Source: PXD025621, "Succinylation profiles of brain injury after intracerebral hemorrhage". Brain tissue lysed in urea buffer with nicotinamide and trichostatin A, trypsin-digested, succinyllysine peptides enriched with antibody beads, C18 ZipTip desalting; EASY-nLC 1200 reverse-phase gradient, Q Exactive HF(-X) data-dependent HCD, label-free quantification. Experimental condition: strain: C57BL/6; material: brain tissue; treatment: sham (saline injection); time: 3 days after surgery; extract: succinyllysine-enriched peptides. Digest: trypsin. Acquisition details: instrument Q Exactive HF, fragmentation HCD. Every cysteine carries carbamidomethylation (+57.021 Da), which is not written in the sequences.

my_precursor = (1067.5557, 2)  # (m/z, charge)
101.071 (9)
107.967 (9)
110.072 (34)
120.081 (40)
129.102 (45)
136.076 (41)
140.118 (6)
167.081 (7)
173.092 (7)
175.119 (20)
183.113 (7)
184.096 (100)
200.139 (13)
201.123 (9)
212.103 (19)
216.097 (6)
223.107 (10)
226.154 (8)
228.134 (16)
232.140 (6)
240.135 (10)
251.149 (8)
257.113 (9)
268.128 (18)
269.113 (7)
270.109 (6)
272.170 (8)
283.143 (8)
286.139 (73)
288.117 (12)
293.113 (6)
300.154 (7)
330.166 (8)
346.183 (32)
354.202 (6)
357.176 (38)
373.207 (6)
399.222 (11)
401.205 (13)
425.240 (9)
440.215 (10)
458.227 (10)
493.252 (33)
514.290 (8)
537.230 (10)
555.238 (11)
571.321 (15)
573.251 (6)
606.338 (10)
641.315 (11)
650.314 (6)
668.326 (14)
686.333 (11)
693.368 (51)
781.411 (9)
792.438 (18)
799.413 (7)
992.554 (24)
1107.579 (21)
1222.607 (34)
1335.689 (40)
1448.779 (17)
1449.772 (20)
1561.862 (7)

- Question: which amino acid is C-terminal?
  Arginine, R.

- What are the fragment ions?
  286.139: b2, 693.368: y6, 1335.689: y12, 120.081: immonium F, 357.176: b3, 1222.607: y11, 493.252: y4, 346.183: y3, 992.554: y9, 1107.579: y10, 1449.772: y13 M+1, 175.119: y1, 792.438: y7, 268.128: b2-H2O, 1448.779: y13, 668.326: b6-H2O, 401.205: int K[Succinyl]AT, 288.117: int ATD, 555.238: b5-H2O, 686.333: b6, 606.338: y5, 440.215: b4-H2O, 458.227: b4, 781.411: b7-H2O, 201.123: int SL, 330.166: int TDL, 1561.862: y14, 183.113: int SL-H2O, 173.092: int AT, 799.413: b7, 300.154: int K[Succinyl]A, 269.113: b2-NH3, 573.251: b5, 270.109: int ATD-H2O

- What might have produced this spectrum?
  GK[Succinyl]ATDLLLDDSLVSLFGNR (confidence 0.90)